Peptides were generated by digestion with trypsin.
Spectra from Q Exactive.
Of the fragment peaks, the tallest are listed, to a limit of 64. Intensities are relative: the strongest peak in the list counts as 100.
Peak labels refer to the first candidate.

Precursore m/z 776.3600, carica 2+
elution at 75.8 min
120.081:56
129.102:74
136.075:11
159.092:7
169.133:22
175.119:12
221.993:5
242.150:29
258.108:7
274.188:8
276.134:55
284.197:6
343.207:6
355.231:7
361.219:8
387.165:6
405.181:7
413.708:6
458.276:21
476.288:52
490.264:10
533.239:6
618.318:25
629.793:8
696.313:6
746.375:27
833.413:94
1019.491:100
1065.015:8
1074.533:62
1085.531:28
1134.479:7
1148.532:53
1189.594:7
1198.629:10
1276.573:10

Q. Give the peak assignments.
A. 175.119 [y1 +R] | 274.188 [y2 +V] | 361.219 [y3 +S] | 490.264 [y4 +E] | 618.318 [y5 +Q] | 746.375 [y6 +Q] | 833.413 [y7 +S] | 1019.491 [y8 +W] | 1148.532 [y9 +E] | 1276.573 [y10 +Q] | 276.134 [b3 +GAF] | 533.239 [b5 +QE] | 343.207 [y3-H2O] | 629.793 [y10-H2O(2+)] | 387.165 [b4-NH3] | 258.108 [internal QE] | 120.081 [imm(F)] | 159.092 [imm(W)]

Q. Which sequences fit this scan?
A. GAFQEWSQQESVR (almost certain)

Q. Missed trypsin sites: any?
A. There are none.

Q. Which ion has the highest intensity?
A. m/z 1019.491 is labelled y8, which refers to the last 8 residues (WSQQESVR), charge 1+.

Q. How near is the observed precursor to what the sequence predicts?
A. Error in ppm: -3.8 (calculated m/z 776.3630).

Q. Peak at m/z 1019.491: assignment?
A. The ion observed at m/z 1019.491 is y8. It represents the last 8 residues (WSQQESVR), charge 1+.